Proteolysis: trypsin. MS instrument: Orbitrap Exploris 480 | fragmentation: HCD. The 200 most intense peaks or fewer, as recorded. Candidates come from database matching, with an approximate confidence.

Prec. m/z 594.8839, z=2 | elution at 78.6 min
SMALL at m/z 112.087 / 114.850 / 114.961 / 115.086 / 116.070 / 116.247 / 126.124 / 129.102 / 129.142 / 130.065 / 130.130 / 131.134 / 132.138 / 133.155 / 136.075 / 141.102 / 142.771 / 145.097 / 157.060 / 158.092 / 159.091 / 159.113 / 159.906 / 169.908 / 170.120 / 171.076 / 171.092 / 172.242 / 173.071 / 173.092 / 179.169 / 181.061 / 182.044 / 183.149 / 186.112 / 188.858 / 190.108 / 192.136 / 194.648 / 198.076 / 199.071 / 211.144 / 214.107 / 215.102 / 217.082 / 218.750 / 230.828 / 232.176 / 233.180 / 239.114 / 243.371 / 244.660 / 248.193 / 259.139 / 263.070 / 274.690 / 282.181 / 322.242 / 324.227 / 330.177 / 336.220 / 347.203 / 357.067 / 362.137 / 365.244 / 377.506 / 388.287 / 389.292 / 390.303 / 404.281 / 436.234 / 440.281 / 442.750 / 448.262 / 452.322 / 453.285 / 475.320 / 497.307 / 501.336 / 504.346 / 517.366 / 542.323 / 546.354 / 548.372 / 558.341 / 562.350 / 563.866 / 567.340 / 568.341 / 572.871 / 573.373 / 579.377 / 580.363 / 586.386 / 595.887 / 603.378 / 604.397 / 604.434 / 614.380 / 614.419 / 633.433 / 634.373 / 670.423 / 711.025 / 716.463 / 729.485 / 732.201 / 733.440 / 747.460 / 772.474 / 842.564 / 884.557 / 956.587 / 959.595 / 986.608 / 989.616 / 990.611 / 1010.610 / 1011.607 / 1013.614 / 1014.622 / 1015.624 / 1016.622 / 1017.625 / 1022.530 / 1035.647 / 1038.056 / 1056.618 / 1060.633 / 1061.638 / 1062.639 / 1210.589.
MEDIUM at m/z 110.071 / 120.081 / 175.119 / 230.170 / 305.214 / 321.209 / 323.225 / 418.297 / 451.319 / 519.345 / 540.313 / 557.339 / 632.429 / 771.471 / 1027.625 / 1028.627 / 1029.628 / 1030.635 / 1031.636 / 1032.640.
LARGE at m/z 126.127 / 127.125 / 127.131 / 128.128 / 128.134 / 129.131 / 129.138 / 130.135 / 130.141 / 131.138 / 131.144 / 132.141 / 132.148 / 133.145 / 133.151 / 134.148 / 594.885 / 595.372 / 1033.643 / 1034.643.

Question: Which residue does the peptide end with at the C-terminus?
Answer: Arginine, symbol R.

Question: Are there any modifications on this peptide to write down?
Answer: Yes, the following: a TMTpro tag on the N-terminus.

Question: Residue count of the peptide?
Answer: Residues: 8.

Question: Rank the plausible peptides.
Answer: [+304.2071]-ITIPIATR [high]

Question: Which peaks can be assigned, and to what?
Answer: 112.087 imm(R-NH3), 126.124 reporter, 126.127 reporter, 127.125 reporter, 127.131 reporter, 128.128 reporter, 128.134 reporter, 129.131 reporter, 129.138 reporter, 129.142 reporter, 130.130 reporter, 130.135 reporter, 130.141 reporter, 131.134 reporter, 131.138 reporter, 131.144 reporter, 132.138 reporter, 132.141 reporter, 132.148 reporter, 133.145 reporter, 133.151 reporter, 133.155 reporter, 134.148 reporter, 158.092 y1-NH3+, 175.119 y1+, 259.139 y2-NH3+, 282.181 int(PIA), 305.214 cleaved tag, 324.227 int(IPI), 330.177 y3-NH3+, 347.203 y3+, 390.303 a1+, 418.297 b1+, 501.336 b2-H2O+, 519.345 b2+, 540.313 y5-NH3+, 557.339 y5+, 558.341 y5+ 13C, 594.885 precursor++, 604.434 a3+, 614.419 b3-H2O+, 632.429 b3+, 633.433 b3+ 13C, 670.423 y6+, 729.485 b4+, 771.471 y7+, 772.474 y7+ 13C, 842.564 b5+

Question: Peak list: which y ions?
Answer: y1, y3, y5, y6 and y7.

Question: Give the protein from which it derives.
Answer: Integrin alpha-11 (ITGA11, Q9UKX5), residues 1007 to 1014.

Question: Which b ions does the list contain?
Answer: b1, b2, b3, b4 and b5.